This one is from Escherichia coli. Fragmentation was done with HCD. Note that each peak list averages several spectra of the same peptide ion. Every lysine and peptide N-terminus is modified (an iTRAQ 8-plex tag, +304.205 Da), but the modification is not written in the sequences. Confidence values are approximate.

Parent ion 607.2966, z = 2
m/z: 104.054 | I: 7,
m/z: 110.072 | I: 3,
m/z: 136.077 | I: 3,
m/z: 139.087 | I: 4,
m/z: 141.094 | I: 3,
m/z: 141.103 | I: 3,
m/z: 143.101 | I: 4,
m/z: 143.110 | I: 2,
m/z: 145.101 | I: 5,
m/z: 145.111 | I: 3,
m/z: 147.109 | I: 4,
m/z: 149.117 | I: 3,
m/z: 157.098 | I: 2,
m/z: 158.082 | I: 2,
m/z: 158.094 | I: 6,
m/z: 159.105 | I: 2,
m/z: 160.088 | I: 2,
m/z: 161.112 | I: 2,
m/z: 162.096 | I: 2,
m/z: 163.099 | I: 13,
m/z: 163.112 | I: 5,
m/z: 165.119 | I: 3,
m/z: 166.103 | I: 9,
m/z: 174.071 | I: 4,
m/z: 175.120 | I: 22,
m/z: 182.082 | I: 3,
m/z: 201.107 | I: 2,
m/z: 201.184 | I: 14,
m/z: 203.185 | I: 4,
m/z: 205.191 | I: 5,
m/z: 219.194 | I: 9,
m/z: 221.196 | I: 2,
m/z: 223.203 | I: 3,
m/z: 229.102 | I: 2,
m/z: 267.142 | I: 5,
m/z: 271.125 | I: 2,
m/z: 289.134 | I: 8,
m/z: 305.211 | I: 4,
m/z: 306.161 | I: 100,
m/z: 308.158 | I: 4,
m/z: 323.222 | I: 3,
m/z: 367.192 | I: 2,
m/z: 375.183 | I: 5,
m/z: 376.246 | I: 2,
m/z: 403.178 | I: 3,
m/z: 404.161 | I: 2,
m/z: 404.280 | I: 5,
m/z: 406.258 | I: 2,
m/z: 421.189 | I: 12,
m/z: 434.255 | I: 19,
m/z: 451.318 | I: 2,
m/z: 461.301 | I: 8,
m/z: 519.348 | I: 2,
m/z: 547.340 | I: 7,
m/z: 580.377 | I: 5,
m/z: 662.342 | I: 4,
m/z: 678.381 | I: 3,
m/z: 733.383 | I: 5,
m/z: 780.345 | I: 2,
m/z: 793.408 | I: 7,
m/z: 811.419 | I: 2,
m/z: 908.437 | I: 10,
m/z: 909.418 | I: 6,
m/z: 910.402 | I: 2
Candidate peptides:
1. ELMDN[+0.9840]MR | very high
Modified residues: deamidation on N5
Theoretical neutral mass: 1212.5785 Da
Intensity explained: 53%
Backbone bonds with an ion: 6 of 6
Source protein: Trigger factor (tig, P0A850)
Order not fixed by the main ion series: none
Interpreted peaks:
m/z 306.161: y2
m/z 175.120: y1
m/z 434.255: b1
m/z 421.189: y3
m/z 908.437: b5
m/z 289.134: y2-NH3
m/z 547.340: b2
m/z 104.054: immonium M
m/z 793.408: b4
m/z 158.094: y1-NH3
m/z 305.211: whole tag
m/z 678.381: b3
m/z 403.178: y3-H2O
m/z 404.161: y3-NH3
m/z 406.258: a1
m/z 519.348: a2
m/z 780.345: y6